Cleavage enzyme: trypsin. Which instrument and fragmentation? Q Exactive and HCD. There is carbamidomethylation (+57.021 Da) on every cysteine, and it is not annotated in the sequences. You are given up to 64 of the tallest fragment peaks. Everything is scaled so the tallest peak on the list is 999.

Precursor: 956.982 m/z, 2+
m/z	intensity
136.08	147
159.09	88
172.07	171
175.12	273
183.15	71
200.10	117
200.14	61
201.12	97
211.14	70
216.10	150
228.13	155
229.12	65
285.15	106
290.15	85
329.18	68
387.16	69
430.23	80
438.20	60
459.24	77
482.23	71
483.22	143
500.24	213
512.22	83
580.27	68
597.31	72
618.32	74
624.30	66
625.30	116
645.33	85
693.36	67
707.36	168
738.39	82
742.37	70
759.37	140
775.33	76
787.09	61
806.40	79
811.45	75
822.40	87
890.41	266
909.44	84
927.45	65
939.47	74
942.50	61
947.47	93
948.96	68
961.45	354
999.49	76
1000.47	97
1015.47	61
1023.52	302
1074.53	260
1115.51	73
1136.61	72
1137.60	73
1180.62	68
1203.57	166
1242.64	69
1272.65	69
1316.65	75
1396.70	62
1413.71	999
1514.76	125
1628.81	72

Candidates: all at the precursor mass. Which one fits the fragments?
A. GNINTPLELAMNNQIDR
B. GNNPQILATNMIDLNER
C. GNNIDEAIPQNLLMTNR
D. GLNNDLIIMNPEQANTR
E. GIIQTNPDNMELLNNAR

Option: A; peptide: GNINTPLELAMNNQIDR. Series b and y, matched ions: 16 for A, 5 for B, 3 for C, 4 for D and 2 for E.

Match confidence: high
Fragment ions: 1413.71 (y12); 961.45 (y8); 175.12 (y1); 890.41 (y7); 1074.53 (y9); 500.24 (b5); 172.07 (b2); 707.36 (y12^2); 1203.57 (y10); 228.13 (NI internal); 216.10 (NT internal); 483.22 (b5-NH3); 759.37 (y6); 1514.76 (y13); 285.15 (b3); 201.12 (ID-CO internal); 822.40 (b8-NH3); 290.15 (y2); 645.33 (y5); 806.40 (y14-NH3^2); 1316.65 (y11); 1628.81 (y14); 183.15 (PL-CO internal); 482.23 (b5-H2O); 211.14 (PL internal); 329.18 (INT internal); 580.27 (b6-NH3); 693.36 (b7-NH3); 229.12 (ID internal); 200.14 (NI-CO internal)